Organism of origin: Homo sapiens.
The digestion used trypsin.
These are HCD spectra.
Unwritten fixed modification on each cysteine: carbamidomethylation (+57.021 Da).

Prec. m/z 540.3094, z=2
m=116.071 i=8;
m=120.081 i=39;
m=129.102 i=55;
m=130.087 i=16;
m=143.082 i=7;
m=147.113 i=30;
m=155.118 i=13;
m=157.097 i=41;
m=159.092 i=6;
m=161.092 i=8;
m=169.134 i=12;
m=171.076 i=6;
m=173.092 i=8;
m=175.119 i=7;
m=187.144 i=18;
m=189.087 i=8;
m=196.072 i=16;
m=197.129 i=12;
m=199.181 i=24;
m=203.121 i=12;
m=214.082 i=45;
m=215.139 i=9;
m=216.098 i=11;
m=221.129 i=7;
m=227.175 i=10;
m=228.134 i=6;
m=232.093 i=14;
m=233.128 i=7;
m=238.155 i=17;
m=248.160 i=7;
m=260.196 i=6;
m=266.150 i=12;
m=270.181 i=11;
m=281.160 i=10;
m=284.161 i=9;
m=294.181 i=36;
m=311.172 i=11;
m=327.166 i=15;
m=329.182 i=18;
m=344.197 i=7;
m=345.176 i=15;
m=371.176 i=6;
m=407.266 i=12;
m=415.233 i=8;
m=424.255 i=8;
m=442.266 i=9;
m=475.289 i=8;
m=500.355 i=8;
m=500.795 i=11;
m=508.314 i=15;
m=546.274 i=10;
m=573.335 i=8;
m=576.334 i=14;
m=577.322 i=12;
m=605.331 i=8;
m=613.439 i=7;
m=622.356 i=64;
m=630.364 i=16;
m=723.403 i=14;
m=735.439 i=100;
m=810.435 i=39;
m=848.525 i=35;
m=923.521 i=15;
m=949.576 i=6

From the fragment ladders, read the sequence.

A neutral mass of 1078.604 Da follows from the precursor at m/z 540.3094 with charge 2+.

y series read C-terminus first; origin at water plus a proton (19.018):
y1 147.113: +128.095 = K
y2 294.181: +147.068 = F
y3 407.266: +113.085 = L/I
y4 508.314: +101.048 = T
y5 622.356: +114.042 = N
y6 735.439: +113.083 = L/I
y7 848.525: +113.086 = L/I
y8 949.576: +101.051 = T
The last y ion falls 130.04 short of MH+, which corresponds to S with the terminal +43.01

The b series is read from the N-terminus and starts from a proton (1.007):
b2 232.093: +231.086 = possibly A + C(+57.02)
b3 345.176: +113.083 = L/I

Matched peptide: (+43.01)-STLINTLFK. Calculated mass: 1078.602 Da. The masses do not tell L from I, so that choice is not read from the ladders.

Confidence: secure, 99%
Peaks accounted for:
120.081	immonium F
129.102	y1-H2O
130.087	y1-NH3
147.113	y1
187.144	int TL-CO
197.129	int TL-H2O
199.181	int LI-CO
214.082	b2-H2O
215.139	int TL
216.098	int NT
227.175	int LI
228.134	int IN
232.093	b2
294.181	y2
311.172	int INT-H2O
327.166	b3-H2O
329.182	int INT
345.176	b3
407.266	y3
442.266	int TLIN
475.289	y8^2+
508.314	y4
605.331	y5-NH3
622.356	y5
735.439	y6
848.525	y7
949.576	y8